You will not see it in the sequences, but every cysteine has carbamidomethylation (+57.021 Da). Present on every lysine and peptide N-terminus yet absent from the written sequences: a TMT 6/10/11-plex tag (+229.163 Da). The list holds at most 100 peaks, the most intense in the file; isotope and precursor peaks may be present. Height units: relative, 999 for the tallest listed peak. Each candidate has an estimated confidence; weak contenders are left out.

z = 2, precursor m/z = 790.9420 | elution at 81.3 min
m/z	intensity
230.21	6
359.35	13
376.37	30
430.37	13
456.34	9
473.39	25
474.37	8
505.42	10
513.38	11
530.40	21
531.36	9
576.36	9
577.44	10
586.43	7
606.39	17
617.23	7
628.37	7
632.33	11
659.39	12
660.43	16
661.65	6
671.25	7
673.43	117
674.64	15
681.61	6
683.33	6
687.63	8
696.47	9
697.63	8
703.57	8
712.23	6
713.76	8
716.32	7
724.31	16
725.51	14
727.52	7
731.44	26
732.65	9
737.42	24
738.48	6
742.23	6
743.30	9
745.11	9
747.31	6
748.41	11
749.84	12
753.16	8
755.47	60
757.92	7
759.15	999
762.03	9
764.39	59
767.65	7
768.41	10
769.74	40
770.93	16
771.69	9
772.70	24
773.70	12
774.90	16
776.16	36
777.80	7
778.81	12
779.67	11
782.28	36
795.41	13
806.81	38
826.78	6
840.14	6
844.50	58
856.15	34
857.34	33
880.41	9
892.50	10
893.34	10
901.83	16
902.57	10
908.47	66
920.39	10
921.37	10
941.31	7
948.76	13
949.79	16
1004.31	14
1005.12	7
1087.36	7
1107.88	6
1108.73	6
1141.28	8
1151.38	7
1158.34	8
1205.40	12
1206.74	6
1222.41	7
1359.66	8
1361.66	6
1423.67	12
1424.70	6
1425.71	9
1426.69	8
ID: EAM(+15.99)FALPAEK, confident
Modified residues: oxidation on M3 | Chemical formula: C66[13C]8H119N13[15N]2O20S | Mass error: +0.6 ppm | Intensity explained: 9% | Bonds covered: 2 of 9 | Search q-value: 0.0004 | Source protein: Disheveled-associated activator of morphogenesis 1 (DAAM1, Q9Y4D1) | Residues whose order the peaks leave open: E1-L6, P7-E9
Assignments:
ion	m/z
y1+	376.37
y4+	673.43
b6+	908.47

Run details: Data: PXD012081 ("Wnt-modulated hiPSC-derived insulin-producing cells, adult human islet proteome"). Sample source (organism): Homo sapiens. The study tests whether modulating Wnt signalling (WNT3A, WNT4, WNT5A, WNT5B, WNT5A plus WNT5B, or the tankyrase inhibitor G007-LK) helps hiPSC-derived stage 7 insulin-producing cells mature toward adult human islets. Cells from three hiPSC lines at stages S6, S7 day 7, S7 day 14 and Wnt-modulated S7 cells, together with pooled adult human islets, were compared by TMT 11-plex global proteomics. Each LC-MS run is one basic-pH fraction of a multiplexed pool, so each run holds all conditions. Recorded for this sample: run type: fraction series; material: hiPSC-derived pancreatic endocrine cells and adult pancreatic islets (mixed in TMT pool); extract: basic pH reversed-phase peptide fraction. Enzyme: trypsin. MS2 spectra: CID, acquired on Orbitrap Fusion. Fragments were measured at unit resolution, so match them within 0.5 m/z.